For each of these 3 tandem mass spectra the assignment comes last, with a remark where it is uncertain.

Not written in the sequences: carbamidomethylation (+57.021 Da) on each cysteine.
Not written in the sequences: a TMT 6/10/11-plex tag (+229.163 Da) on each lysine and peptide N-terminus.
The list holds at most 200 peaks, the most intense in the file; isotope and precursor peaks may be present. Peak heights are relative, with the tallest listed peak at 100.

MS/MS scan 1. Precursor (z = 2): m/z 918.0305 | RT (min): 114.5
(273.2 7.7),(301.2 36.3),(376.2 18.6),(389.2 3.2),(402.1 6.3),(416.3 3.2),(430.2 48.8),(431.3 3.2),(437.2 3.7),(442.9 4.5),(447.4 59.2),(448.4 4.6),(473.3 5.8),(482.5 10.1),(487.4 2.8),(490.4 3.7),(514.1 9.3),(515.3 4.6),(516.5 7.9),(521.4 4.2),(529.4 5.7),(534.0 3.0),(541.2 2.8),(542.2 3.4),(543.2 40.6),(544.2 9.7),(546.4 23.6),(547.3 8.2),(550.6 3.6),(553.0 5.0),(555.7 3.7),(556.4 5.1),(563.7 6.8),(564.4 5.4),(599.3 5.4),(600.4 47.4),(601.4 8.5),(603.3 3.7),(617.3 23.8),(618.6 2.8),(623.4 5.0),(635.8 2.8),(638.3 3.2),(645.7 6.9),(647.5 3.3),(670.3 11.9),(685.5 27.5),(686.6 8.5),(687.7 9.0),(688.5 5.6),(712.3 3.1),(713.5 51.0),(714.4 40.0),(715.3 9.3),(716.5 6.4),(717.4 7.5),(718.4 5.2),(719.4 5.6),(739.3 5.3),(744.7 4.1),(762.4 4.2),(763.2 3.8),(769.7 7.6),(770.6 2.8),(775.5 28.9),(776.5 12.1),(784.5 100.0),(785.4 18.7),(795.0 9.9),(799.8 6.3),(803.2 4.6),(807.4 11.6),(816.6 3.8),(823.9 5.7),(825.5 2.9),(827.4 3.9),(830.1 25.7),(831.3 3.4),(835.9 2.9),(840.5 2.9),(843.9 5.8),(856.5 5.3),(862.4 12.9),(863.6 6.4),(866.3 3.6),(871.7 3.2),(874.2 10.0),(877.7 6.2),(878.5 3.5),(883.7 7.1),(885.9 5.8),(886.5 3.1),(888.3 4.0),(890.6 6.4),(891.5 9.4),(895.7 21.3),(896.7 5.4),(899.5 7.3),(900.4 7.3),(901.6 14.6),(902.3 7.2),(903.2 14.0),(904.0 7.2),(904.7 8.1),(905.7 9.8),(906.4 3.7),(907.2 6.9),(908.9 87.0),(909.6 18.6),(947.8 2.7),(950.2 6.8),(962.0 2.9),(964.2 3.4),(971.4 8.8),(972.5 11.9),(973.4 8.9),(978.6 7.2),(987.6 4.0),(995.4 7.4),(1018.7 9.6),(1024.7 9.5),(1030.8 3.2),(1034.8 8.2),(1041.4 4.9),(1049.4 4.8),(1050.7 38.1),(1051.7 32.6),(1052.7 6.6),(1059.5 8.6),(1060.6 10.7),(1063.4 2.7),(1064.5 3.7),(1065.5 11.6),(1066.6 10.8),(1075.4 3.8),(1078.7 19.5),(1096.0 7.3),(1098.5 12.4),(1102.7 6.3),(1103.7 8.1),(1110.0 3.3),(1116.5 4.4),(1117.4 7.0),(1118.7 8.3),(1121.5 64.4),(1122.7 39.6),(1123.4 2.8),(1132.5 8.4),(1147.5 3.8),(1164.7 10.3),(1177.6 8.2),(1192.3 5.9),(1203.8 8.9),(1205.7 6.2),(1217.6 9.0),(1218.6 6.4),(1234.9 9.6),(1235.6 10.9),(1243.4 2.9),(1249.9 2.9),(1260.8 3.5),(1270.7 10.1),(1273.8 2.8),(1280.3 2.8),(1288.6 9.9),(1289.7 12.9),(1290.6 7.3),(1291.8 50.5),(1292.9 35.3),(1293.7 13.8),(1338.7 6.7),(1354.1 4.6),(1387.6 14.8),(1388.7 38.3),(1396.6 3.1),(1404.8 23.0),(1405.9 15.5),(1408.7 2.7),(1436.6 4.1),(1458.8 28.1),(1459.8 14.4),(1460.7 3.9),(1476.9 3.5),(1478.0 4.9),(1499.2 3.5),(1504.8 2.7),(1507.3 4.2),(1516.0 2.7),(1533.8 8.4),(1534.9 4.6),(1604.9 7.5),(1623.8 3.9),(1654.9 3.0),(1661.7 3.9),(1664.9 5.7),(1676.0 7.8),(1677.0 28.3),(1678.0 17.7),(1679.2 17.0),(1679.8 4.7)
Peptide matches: no peptide assigned

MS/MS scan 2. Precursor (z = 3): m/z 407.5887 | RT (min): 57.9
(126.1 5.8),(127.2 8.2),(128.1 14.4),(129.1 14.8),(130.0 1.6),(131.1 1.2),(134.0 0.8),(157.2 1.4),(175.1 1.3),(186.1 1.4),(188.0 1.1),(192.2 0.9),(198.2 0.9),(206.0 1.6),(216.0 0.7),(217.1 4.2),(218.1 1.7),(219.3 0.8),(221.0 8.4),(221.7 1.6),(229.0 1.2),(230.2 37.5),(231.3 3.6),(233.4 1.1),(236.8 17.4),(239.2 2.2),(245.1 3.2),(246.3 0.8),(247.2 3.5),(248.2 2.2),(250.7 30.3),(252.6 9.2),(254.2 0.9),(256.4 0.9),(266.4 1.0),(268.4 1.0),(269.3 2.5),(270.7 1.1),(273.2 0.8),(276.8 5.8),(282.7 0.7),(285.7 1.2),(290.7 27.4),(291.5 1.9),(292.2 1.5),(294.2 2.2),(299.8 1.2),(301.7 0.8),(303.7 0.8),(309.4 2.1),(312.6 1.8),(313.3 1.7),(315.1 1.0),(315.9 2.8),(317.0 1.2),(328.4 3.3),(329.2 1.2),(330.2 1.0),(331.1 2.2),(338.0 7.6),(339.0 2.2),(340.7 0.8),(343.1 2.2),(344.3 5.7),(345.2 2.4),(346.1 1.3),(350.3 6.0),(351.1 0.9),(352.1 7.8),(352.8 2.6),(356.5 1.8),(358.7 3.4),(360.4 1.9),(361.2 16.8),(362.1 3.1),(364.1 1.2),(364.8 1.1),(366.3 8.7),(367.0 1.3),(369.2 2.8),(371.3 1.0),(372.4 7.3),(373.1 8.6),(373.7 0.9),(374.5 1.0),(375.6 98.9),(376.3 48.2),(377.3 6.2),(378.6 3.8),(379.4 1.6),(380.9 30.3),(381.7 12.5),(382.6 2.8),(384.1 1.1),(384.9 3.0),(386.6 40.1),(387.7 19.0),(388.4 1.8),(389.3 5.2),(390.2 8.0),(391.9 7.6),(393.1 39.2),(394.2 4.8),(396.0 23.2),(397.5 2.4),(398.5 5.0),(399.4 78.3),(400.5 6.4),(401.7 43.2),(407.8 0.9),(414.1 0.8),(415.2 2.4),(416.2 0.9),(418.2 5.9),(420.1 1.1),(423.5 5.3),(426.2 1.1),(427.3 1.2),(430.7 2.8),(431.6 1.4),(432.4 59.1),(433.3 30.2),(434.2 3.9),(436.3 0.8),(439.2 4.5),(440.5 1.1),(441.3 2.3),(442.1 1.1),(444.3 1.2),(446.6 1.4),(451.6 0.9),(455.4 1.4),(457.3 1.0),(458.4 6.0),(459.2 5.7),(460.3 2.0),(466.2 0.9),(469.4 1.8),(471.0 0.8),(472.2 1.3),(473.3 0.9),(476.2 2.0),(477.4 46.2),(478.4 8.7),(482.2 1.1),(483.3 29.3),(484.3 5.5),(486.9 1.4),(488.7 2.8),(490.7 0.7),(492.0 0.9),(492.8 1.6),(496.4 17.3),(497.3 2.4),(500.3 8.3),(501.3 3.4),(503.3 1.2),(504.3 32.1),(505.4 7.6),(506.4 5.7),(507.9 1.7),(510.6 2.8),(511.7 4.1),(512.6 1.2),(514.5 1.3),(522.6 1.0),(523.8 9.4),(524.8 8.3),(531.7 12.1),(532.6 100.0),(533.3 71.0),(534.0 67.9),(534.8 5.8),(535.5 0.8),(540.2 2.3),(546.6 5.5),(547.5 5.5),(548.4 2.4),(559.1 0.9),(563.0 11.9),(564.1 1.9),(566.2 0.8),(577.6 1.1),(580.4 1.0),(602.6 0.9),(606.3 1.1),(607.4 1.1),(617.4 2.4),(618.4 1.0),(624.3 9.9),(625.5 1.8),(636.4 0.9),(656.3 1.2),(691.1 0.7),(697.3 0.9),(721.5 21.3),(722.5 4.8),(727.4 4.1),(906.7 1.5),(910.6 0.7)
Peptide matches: not identified

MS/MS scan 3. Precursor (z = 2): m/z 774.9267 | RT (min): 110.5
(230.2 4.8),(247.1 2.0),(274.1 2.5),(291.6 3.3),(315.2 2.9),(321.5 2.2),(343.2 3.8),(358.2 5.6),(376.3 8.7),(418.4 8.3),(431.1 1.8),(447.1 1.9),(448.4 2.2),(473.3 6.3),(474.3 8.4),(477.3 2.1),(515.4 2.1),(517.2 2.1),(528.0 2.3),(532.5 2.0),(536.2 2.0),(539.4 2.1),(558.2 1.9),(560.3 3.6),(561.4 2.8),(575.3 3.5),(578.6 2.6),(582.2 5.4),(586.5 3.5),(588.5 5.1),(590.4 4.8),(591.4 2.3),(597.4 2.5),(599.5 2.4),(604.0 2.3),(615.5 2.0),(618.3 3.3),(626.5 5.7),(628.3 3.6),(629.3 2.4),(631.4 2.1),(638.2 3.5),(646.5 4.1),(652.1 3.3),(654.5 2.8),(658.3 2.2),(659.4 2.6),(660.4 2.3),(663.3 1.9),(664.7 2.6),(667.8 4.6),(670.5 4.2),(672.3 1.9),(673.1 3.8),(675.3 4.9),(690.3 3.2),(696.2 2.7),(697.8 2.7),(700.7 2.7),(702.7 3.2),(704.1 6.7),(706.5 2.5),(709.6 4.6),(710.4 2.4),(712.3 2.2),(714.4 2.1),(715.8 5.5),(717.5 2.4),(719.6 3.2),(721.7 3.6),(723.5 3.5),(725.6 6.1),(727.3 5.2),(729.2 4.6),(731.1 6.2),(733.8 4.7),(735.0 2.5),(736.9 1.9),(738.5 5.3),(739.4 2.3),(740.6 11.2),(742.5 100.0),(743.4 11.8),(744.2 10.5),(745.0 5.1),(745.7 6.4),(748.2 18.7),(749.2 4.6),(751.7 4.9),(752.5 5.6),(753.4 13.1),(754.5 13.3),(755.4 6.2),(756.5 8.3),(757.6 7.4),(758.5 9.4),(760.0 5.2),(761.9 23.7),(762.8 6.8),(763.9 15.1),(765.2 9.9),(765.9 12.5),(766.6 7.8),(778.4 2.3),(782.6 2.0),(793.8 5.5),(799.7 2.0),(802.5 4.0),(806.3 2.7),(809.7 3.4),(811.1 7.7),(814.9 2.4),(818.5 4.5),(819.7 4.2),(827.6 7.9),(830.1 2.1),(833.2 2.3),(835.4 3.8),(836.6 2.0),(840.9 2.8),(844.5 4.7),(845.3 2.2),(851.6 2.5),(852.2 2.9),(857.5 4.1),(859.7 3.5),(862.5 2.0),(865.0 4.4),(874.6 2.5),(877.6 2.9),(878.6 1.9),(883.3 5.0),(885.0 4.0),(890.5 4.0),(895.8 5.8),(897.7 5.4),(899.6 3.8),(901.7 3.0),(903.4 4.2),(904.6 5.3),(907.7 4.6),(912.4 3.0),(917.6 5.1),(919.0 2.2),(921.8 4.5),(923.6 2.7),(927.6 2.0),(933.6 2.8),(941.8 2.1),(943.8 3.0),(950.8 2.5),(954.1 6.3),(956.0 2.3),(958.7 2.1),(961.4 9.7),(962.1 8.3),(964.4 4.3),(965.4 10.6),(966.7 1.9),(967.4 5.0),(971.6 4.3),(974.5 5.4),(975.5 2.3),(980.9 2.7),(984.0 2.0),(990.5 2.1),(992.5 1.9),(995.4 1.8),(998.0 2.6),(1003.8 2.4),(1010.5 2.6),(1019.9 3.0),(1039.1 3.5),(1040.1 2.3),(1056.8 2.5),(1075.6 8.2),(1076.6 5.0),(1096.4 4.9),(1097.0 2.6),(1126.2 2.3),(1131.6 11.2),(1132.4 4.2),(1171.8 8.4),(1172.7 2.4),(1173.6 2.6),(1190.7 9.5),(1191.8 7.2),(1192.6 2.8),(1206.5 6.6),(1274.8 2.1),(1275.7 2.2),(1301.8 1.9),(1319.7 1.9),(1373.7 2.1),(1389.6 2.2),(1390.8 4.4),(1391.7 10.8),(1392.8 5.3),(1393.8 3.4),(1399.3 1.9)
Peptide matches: {"LMTAYNSYK": 0.80}
Peaks accounted for:
- 343.2: b1
- 376.3: y1
- 474.3: b2
- 539.4: y2
- 575.3: b3
- 626.5: y3
- 646.5: b4
- 740.6: y4
- 765.9: p-H2O(2+)
- 923.6: b6
- 974.5: y6
- 975.5: y6 M+1
- 992.5: b7-H2O
- 1010.5: b7
- 1075.6: y7
- 1076.6: y7 M+1
- 1173.6: b8

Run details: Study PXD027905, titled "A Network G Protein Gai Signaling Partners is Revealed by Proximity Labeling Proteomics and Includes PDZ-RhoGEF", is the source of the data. The biological material was derived from Homo sapiens. The study used BioID2 proximity labeling in intact cells to find proteins that selectively interact with the GTP-bound (active) form of Gαi1. Biotinylated proteins from cells expressing BioID2-tagged Gαi1 constructs, including a constitutively active mutant, were compared by TMT 10-plex quantitative proteomics. All conditions are multiplexed in one pooled, fractionated sample. Proteins were subjected to digestion with trypsin. The instrument in this experiment was Orbitrap Fusion; ions were fragmented by CID. Low-resolution MS/MS; allow 0.5 m/z on fragment masses.